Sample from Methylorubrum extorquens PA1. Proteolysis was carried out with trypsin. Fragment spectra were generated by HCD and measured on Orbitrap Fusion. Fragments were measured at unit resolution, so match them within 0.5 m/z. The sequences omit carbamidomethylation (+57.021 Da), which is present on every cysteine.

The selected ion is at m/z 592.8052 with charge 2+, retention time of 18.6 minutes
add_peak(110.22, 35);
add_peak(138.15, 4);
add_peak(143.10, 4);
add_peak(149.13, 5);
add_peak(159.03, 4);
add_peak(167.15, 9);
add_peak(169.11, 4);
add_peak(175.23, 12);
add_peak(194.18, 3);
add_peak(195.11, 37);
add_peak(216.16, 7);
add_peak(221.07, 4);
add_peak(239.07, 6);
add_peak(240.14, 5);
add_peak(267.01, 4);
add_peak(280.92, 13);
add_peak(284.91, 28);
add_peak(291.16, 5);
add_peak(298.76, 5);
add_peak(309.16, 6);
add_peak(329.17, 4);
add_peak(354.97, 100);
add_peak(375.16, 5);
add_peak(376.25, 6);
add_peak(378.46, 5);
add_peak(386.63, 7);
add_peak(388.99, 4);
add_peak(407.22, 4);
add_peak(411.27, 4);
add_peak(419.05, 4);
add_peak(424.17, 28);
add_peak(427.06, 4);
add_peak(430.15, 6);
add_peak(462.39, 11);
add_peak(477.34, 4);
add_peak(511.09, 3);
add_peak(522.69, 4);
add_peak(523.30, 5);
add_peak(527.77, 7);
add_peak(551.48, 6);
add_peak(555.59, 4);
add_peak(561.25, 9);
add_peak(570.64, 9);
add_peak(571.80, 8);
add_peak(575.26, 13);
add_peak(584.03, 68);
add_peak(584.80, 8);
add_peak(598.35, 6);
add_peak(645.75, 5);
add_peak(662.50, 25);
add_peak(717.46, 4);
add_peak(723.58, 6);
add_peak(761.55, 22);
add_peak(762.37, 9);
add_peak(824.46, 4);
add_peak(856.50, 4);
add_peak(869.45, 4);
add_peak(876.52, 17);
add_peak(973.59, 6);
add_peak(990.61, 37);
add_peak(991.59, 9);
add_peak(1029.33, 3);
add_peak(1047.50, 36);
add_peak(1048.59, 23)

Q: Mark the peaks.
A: 175.23 (y1), 375.16 (y3), 462.39 (y4), 561.25 (y5), 662.50 (y6), 761.55 (y7), 876.52 (y8), 990.61 (y9), 1047.50 (y10), 195.11 (b2), 309.16 (b3), 424.17 (b4), 523.30 (b5), 723.58 (b7), 973.59 (y9-NH3), 291.16 (b3-H2O), 407.22 (b4-NH3), 167.15 (a2), 584.03 (precursor-H2O++), 762.37 (y7 isotope), 991.59 (y9 isotope), 1048.59 (y10 isotope)

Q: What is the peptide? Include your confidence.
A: HGNDVTVSVTR
Assignment confidence: very strong

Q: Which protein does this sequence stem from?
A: Amylo-alpha-1,6-glucosidase (KEC54_09320, A0AAX3WLM8), residues 757 to 767; number of other genes with the same peptide: 2.

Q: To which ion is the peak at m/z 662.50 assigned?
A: mz=662.50; ion=y6; description=the last 6 residues (TVSVTR), charge 1+

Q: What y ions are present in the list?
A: y1, y3, y4, y5, y6, y7, y8, y9 and y10.

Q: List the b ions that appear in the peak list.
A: b2, b3, b4, b5 and b7.